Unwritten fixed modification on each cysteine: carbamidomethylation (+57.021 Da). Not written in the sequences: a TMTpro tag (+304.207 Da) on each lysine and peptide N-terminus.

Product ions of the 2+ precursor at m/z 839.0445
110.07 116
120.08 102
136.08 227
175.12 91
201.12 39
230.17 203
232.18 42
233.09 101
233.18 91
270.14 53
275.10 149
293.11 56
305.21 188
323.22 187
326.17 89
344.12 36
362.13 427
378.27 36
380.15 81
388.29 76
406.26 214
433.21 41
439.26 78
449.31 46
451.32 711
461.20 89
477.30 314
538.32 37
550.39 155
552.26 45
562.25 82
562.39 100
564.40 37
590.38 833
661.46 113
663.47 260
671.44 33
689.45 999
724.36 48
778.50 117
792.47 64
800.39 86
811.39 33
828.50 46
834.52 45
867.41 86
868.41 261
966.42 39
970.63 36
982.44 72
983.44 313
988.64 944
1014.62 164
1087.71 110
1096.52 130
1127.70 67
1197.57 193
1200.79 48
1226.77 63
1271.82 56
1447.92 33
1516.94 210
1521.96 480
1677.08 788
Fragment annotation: y1 (451.32) | y2 (550.39) | y3 (663.47) | y4 (778.50) | y6 (988.64) | y7 (1087.71) | y8 (1200.79) | y9 (1271.82) | b1 (406.26) | b2 (477.30) | b3 (590.38) | b4 (689.45) | b7 (1014.62) | b8 (1127.70) | b9 (1226.77) | y6-H2O (970.63) | b4-H2O (671.44) | a1 (378.27) | a2 (449.31) | a3 (562.39) | a4 (661.46) | parent (1677.08) | PLD internal (326.17) | PLDL internal (439.26) | PLDLV internal (538.32) | cleaved tag (305.21)
Peptide call: TALVPLDLVK
Confidence in the match: 0.99
Modified residues: only the fixed ones | Chemical formula: C66[13C]14H139N13[15N]4O20 | Matched intensity: 59% | Species: Python bivittatus | Measured neutral mass: 1676.074 Da | Termini: one end was not made by the enzyme

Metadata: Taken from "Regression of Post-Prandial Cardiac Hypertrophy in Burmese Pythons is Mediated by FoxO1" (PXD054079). The sample was taken from Python bivittatus. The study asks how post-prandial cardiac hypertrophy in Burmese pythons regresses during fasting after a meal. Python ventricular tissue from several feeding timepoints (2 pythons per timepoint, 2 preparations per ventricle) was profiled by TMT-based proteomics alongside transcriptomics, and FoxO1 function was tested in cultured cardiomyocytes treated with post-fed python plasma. Recorded for this sample: material: heart ventricle tissue; mixed: pooled feeding timepoints (TMT multiplex). enzyme=trypsin. Instrument for these spectra: Q Exactive HF-X. Fragments with a clear isotope pattern were recalculated as singly charged ions.